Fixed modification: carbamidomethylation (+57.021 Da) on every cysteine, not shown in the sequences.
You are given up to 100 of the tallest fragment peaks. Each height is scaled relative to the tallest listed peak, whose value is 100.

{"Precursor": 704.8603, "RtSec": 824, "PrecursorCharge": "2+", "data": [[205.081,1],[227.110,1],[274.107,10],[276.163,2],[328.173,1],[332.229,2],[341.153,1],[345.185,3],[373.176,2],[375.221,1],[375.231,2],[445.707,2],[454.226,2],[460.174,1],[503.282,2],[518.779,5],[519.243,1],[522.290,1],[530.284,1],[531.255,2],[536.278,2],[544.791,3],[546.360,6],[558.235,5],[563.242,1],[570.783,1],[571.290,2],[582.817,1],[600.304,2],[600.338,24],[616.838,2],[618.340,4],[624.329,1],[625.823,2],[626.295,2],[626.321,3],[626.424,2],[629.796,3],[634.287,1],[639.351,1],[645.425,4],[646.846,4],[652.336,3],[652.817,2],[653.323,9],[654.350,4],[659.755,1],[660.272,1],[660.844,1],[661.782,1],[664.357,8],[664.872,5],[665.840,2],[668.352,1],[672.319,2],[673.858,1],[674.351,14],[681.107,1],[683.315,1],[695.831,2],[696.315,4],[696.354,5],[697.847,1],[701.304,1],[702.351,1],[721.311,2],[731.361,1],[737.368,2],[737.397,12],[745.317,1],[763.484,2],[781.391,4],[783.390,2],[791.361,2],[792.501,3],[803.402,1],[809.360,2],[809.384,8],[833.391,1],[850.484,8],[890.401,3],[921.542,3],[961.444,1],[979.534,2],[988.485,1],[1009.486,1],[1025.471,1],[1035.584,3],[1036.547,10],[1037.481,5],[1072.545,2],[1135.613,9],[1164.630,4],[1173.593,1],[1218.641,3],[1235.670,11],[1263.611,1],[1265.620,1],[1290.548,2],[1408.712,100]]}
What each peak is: 274.107 = b3, 373.176 = b4, 503.282 = y5, 518.779 = y10++, 600.338 = y6, 625.823 = y12++, 626.321 = y12++ isotope, 672.319 = b7, 696.354 = precursor-NH3++, 737.397 = y7, 781.391 = a8, 791.361 = b8-H2O, 809.384 = b8, 850.484 = y8, 979.534 = y9, 1036.547 = y10, 1135.613 = y11, 1408.712 = precursor
Leading candidate: TGDVGEIHPDGALK, 99%
PTMs: none; Mass error: +4.7 ppm; Bond coverage: 8 of 13; Precursor neutral mass: 1407.706 Da; Order not fixed by the main ion series: T1-G2, D10-K14

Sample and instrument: The peptides come from proteins digested with trypsin. The instrument used was timsTOF Pro.